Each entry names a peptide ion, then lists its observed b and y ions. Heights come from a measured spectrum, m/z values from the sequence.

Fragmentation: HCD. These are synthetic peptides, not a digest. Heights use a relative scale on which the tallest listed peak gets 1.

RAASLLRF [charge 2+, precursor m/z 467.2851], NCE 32
peak_mz=166.086 intensity=0.380 id=y1
peak_mz=228.146 intensity=0.040 id=b2
peak_mz=299.183 intensity=0.050 id=b3
peak_mz=306.695 intensity=0.010 id=b6^2+
peak_mz=322.187 intensity=0.060 id=y2
peak_mz=384.746 intensity=0.750 id=b7^2+
peak_mz=386.215 intensity=0.160 id=b4
peak_mz=435.271 intensity=0.050 id=y3
peak_mz=499.299 intensity=1.000 id=b5
peak_mz=548.355 intensity=0.050 id=y4
peak_mz=612.383 intensity=0.680 id=b6
peak_mz=635.388 intensity=0.140 id=y5
peak_mz=706.425 intensity=0.390 id=y6
peak_mz=777.462 intensity=0.550 id=y7

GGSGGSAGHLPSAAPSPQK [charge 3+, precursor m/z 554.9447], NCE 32
peak_mz=115.050 intensity=0.090 id=b2
peak_mz=147.113 intensity=0.050 id=y1
peak_mz=202.082 intensity=0.140 id=b3
peak_mz=259.104 intensity=0.030 id=b4
peak_mz=275.171 intensity=0.020 id=y2
peak_mz=278.658 intensity=0.190 id=y5^2+
peak_mz=314.177 intensity=0.020 id=y6^2+
peak_mz=316.125 intensity=0.020 id=b5
peak_mz=372.224 intensity=0.430 id=y3
peak_mz=441.738 intensity=0.310 id=y9^2+
peak_mz=459.256 intensity=0.080 id=y4
peak_mz=498.280 intensity=0.020 id=y10^2+
peak_mz=556.309 intensity=0.640 id=y5
peak_mz=566.809 intensity=0.040 id=y11^2+
peak_mz=595.320 intensity=0.060 id=y12^2+
peak_mz=627.346 intensity=0.170 id=y6
peak_mz=630.838 intensity=0.060 id=y13^2+
peak_mz=668.275 intensity=0.050 id=b9
peak_mz=674.354 intensity=0.110 id=y14^2+
peak_mz=698.383 intensity=0.140 id=y7
peak_mz=702.865 intensity=0.240 id=y15^2+
peak_mz=731.376 intensity=0.340 id=y16^2+
peak_mz=774.892 intensity=0.080 id=y17^2+
peak_mz=781.359 intensity=0.080 id=b10
peak_mz=785.415 intensity=0.180 id=y8
peak_mz=882.468 intensity=1.000 id=y9
peak_mz=995.552 intensity=0.120 id=y10
peak_mz=1036.481 intensity=0.010 id=b13
peak_mz=1107.518 intensity=0.010 id=b14

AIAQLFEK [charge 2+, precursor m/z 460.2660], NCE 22
peak_mz=147.113 intensity=0.030 id=y1
peak_mz=185.128 intensity=0.350 id=b2
peak_mz=256.166 intensity=0.040 id=b3
peak_mz=276.155 intensity=0.020 id=y2
peak_mz=368.205 intensity=0.060 id=y6^2+
peak_mz=384.224 intensity=0.020 id=b4
peak_mz=423.224 intensity=0.050 id=y3
peak_mz=424.747 intensity=0.060 id=y7^2+
peak_mz=536.308 intensity=0.060 id=y4
peak_mz=664.366 intensity=0.090 id=y5
peak_mz=735.404 intensity=1.000 id=y6
peak_mz=848.488 intensity=0.020 id=y7

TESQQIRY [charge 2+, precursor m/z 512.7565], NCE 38
peak_mz=182.081 intensity=0.520 id=y1
peak_mz=231.098 intensity=0.090 id=b2
peak_mz=338.182 intensity=0.950 id=y2
peak_mz=422.220 intensity=1.000 id=b7^2+
peak_mz=446.188 intensity=0.040 id=b4
peak_mz=451.266 intensity=0.870 id=y3
peak_mz=462.233 intensity=0.030 id=y7^2+
peak_mz=579.325 intensity=0.700 id=y4
peak_mz=794.416 intensity=0.070 id=y6
peak_mz=843.432 intensity=0.050 id=b7

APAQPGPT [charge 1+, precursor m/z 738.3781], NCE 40
peak_mz=169.097 intensity=0.140 id=b2
peak_mz=217.118 intensity=0.550 id=y2
peak_mz=240.134 intensity=0.130 id=b3
peak_mz=274.140 intensity=0.190 id=y3
peak_mz=368.193 intensity=0.340 id=b4
peak_mz=371.193 intensity=1.000 id=y4

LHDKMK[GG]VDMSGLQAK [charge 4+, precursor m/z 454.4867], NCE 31
peak_mz=147.113 intensity=0.310 id=y1
peak_mz=218.150 intensity=0.270 id=y2
peak_mz=230.150 intensity=0.040 id=y4^2+
peak_mz=251.150 intensity=0.540 id=b2
peak_mz=258.661 intensity=0.030 id=y5^2+
peak_mz=302.177 intensity=0.060 id=y6^2+
peak_mz=346.208 intensity=0.330 id=y3
peak_mz=361.187 intensity=0.030 id=b8^3+
peak_mz=366.177 intensity=0.080 id=b3
peak_mz=434.229 intensity=0.090 id=b6^2+
peak_mz=459.293 intensity=0.320 id=y4
peak_mz=483.763 intensity=0.070 id=b7^2+
peak_mz=494.272 intensity=0.130 id=b4
peak_mz=516.314 intensity=1.000 id=y5
peak_mz=541.277 intensity=0.580 id=b8^2+
peak_mz=567.952 intensity=0.030 id=y14^3+
peak_mz=603.346 intensity=0.790 id=y6
peak_mz=606.797 intensity=0.150 id=b9^2+
peak_mz=625.313 intensity=0.090 id=b5
peak_mz=650.313 intensity=0.040 id=b10^2+
peak_mz=678.824 intensity=0.160 id=b11^2+
peak_mz=735.366 intensity=0.030 id=b12^2+
peak_mz=849.413 intensity=0.030 id=y8

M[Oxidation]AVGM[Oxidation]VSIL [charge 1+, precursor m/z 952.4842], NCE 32
peak_mz=219.080 intensity=0.550 id=b2
peak_mz=245.186 intensity=0.070 id=y2
peak_mz=318.148 intensity=1.000 id=b3
peak_mz=375.170 intensity=0.460 id=b4
peak_mz=431.286 intensity=0.070 id=y4
peak_mz=522.205 intensity=0.830 id=b5
peak_mz=621.273 intensity=0.500 id=b6
peak_mz=708.305 intensity=0.220 id=b7
peak_mz=821.390 intensity=0.050 id=b8

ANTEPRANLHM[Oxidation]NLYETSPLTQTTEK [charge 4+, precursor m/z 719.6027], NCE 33
peak_mz=147.113 intensity=0.140 id=y1
peak_mz=186.087 intensity=0.140 id=b2
peak_mz=276.155 intensity=0.060 id=y2
peak_mz=287.135 intensity=0.060 id=b3
peak_mz=377.203 intensity=0.160 id=y3
peak_mz=416.178 intensity=0.030 id=b4
peak_mz=459.251 intensity=0.630 id=y8^2+
peak_mz=478.251 intensity=0.340 id=y4
peak_mz=484.251 intensity=0.050 id=b9^2+
peak_mz=493.577 intensity=0.020 id=b13^3+
peak_mz=502.767 intensity=0.030 id=y9^2+
peak_mz=552.781 intensity=0.180 id=b10^2+
peak_mz=553.290 intensity=0.090 id=y10^2+
peak_mz=606.309 intensity=0.200 id=y5
peak_mz=626.299 intensity=0.210 id=b11^2+
peak_mz=669.331 intensity=0.100 id=b6
peak_mz=683.320 intensity=0.690 id=b12^2+
peak_mz=699.343 intensity=0.060 id=y12^2+
peak_mz=707.357 intensity=0.980 id=y6
peak_mz=739.862 intensity=0.880 id=b13^2+
peak_mz=740.369 intensity=0.630 id=b7
peak_mz=820.441 intensity=0.420 id=y7
peak_mz=821.394 intensity=0.460 id=b14^2+
peak_mz=854.411 intensity=0.170 id=b8
peak_mz=885.915 intensity=0.370 id=b15^2+
peak_mz=886.425 intensity=0.350 id=y15^2+
peak_mz=917.494 intensity=1.000 id=y8
peak_mz=936.439 intensity=0.060 id=b16^2+
peak_mz=967.496 intensity=0.180 id=b9
peak_mz=979.955 intensity=0.040 id=b17^2+
peak_mz=1004.526 intensity=0.100 id=y9
peak_mz=1104.554 intensity=0.170 id=b10
peak_mz=1105.573 intensity=0.170 id=y10

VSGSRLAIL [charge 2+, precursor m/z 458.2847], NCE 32
peak_mz=132.102 intensity=0.200 id=y1
peak_mz=187.108 intensity=0.140 id=b2
peak_mz=245.186 intensity=0.050 id=y2
peak_mz=300.677 intensity=0.010 id=b6^2+
peak_mz=336.195 intensity=0.030 id=b7^2+
peak_mz=487.262 intensity=0.050 id=b5
peak_mz=585.408 intensity=0.010 id=y5
peak_mz=600.346 intensity=0.050 id=b6
peak_mz=671.383 intensity=0.500 id=b7
peak_mz=729.462 intensity=0.590 id=y7
peak_mz=784.468 intensity=0.200 id=b8
peak_mz=816.494 intensity=1.000 id=y8

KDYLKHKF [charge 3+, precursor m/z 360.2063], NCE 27
peak_mz=166.086 intensity=0.380 id=y1
peak_mz=216.124 intensity=0.240 id=y3^2+
peak_mz=244.129 intensity=0.070 id=b2
peak_mz=280.171 intensity=0.040 id=y4^2+
peak_mz=294.181 intensity=0.260 id=y2
peak_mz=336.713 intensity=0.100 id=y5^2+
peak_mz=393.219 intensity=0.320 id=b6^2+
peak_mz=407.193 intensity=0.120 id=b3
peak_mz=418.245 intensity=0.320 id=y6^2+
peak_mz=431.240 intensity=0.560 id=y3
peak_mz=457.266 intensity=0.100 id=b7^2+
peak_mz=475.758 intensity=1.000 id=y7^2+
peak_mz=520.277 intensity=0.080 id=b4
peak_mz=559.335 intensity=0.230 id=y4
peak_mz=648.372 intensity=0.040 id=b5
peak_mz=672.419 intensity=0.200 id=y5
peak_mz=785.430 intensity=0.130 id=b6

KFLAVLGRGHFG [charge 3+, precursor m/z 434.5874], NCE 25
peak_mz=223.108 intensity=0.348 id=y2
peak_mz=276.171 intensity=0.065 id=b2
peak_mz=372.201 intensity=0.065 id=y7^2+
peak_mz=389.255 intensity=0.022 id=b3
peak_mz=421.735 intensity=0.109 id=y8^2+
peak_mz=457.254 intensity=0.283 id=y9^2+
peak_mz=460.292 intensity=0.043 id=b4
peak_mz=513.796 intensity=0.739 id=y10^2+
peak_mz=540.327 intensity=0.652 id=b10^2+
peak_mz=559.360 intensity=0.065 id=b5
peak_mz=587.330 intensity=1.000 id=y11^2+
peak_mz=630.311 intensity=0.152 id=y6
peak_mz=743.395 intensity=0.130 id=y7
peak_mz=842.463 intensity=0.065 id=y8
peak_mz=913.500 intensity=0.087 id=y9

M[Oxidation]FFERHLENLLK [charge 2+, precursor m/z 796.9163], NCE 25
peak_mz=147.113 intensity=0.135 id=y1
peak_mz=260.197 intensity=0.189 id=y2
peak_mz=373.281 intensity=0.081 id=y3
peak_mz=487.324 intensity=0.162 id=y4
peak_mz=553.758 intensity=0.027 id=b8^2+
peak_mz=571.222 intensity=0.027 id=b4
peak_mz=610.779 intensity=0.487 id=b9^2+
peak_mz=616.366 intensity=0.054 id=y5
peak_mz=667.322 intensity=1.000 id=b10^2+
peak_mz=723.864 intensity=0.514 id=b11^2+
peak_mz=729.451 intensity=0.027 id=y6
peak_mz=864.382 intensity=0.054 id=b6
peak_mz=866.509 intensity=0.054 id=y7
peak_mz=977.466 intensity=0.054 id=b7
peak_mz=1022.611 intensity=0.054 id=y8
peak_mz=1106.509 intensity=0.135 id=b8
peak_mz=1333.636 intensity=0.108 id=b10
peak_mz=1446.720 intensity=0.054 id=b11

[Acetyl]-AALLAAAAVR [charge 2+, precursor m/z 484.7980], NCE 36
peak_mz=175.119 intensity=0.130 id=y1
peak_mz=185.092 intensity=0.300 id=b2
peak_mz=274.187 intensity=0.040 id=y2
peak_mz=298.176 intensity=0.640 id=b3
peak_mz=345.224 intensity=0.090 id=y3
peak_mz=411.260 intensity=0.190 id=b4
peak_mz=416.262 intensity=0.180 id=y4
peak_mz=482.297 intensity=0.070 id=b5
peak_mz=487.299 intensity=0.420 id=y5
peak_mz=553.334 intensity=0.020 id=b6
peak_mz=558.336 intensity=1.000 id=y6
peak_mz=671.420 intensity=0.730 id=y7
peak_mz=784.504 intensity=0.060 id=y8
peak_mz=855.541 intensity=0.010 id=y9

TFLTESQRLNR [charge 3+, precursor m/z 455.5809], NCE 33
peak_mz=175.119 intensity=0.090 id=y1
peak_mz=249.123 intensity=0.110 id=b2
peak_mz=289.162 intensity=0.010 id=y2
peak_mz=387.222 intensity=0.090 id=y6^2+
peak_mz=402.246 intensity=0.020 id=y3
peak_mz=451.744 intensity=0.060 id=y7^2+
peak_mz=502.268 intensity=0.400 id=y8^2+
peak_mz=558.810 intensity=1.000 id=y9^2+
peak_mz=632.344 intensity=0.130 id=y10^2+